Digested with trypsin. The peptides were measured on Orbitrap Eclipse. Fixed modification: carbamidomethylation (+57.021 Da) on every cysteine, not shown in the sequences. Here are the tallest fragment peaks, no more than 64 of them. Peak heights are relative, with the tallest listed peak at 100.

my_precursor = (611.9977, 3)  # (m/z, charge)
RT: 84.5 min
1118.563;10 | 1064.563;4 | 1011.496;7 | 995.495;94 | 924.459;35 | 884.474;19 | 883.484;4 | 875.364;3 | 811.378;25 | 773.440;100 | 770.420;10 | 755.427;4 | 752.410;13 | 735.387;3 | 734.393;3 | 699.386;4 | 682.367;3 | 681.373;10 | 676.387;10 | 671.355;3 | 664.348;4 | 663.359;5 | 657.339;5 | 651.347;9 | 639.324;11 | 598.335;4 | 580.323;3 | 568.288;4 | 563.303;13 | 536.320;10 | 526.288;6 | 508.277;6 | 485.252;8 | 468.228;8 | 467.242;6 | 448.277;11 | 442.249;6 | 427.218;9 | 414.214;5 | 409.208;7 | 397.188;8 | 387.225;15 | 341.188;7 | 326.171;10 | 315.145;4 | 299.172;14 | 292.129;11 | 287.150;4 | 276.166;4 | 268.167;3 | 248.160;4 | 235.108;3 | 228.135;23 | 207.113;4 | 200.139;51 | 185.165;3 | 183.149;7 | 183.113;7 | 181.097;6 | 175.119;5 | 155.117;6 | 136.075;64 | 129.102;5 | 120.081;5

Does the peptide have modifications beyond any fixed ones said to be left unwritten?
No reportable modification.

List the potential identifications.
  QWVAITAYQPIDTVTK - 0.99

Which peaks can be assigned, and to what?
mz,ion
248.160,y2
448.277,y4
563.303,y5
676.387,y6
773.440,y7
387.225,y7(2+)
1064.563,y9
315.145,b2
414.214,b3
485.252,b4
598.335,b5
699.386,b6
770.420,b7
129.102,y1-H2O
755.427,y7-H2O
883.484,y8-H2O
884.474,y8-NH3
442.249,y8-H2O(2+)
1118.563,y10-NH3
397.188,b3-NH3
467.242,b4-H2O
468.228,b4-NH3
580.323,b5-H2O
681.373,b6-H2O
752.410,b7-H2O
287.150,a2
207.113,int. AY-CO
235.108,int. AY
292.129,int. YQ
326.171,int. PID
427.218,int. PIDT
526.288,int. PIDTV
136.075,Imm-Y
Apparently also in the isolation window: NIALCDFLTR, charge 2, m/z 611.82; its peaks: y1 175.119, b2 228.135, y2 276.166, b3 299.172, y4 536.320, y5 651.347, y6 811.378, y7 924.459, y8 995.495